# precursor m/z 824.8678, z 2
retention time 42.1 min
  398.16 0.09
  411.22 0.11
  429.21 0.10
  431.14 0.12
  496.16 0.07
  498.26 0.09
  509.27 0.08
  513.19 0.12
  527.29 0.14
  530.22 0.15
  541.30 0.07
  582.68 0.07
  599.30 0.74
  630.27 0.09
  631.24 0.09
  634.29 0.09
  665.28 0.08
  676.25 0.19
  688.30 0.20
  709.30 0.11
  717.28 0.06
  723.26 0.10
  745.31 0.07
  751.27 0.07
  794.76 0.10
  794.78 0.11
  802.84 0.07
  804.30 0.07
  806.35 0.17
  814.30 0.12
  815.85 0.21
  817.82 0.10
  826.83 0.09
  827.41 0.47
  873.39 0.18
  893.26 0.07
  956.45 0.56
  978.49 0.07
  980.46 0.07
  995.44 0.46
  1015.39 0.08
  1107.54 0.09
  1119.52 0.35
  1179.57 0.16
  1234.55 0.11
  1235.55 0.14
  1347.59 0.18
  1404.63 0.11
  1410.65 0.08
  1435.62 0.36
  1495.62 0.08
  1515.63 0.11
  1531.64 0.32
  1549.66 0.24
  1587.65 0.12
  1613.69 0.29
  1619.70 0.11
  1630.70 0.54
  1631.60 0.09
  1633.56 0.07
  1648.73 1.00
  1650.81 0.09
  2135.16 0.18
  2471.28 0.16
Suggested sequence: VNSNDYEDITSTYK
Probability correct: 99%
Modified residues: none; Elemental formula: C70H105N17O29; Theoretical neutral mass: 1647.7264 Da; Precursor mass error: -3.3 ppm; Matched intensity: 49%
Assigned peaks: 398.16 is b4-NH3+; 411.22 is y3+; 498.26 is y4+; 513.19 is b5-NH3+; 530.22 is b5+; 599.30 is y5+; 676.25 is b6-NH3+; 709.30 is y12-H2O++; 804.30 is b7-H2O+; 815.85 is precursor-H2O++; 827.41 is y7+; 956.45 is y8+; 1119.52 is y9+; 1234.55 is y10+; 1235.55 is y10+ iso1; 1435.62 is y12+; 1531.64 is y13-H2O+; 1549.66 is y13+; 1648.73 is precursor+

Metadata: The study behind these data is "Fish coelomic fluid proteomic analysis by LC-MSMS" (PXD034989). The protein sample was treated with trypsin for digestion. Analysis was carried out on timsTOF Pro.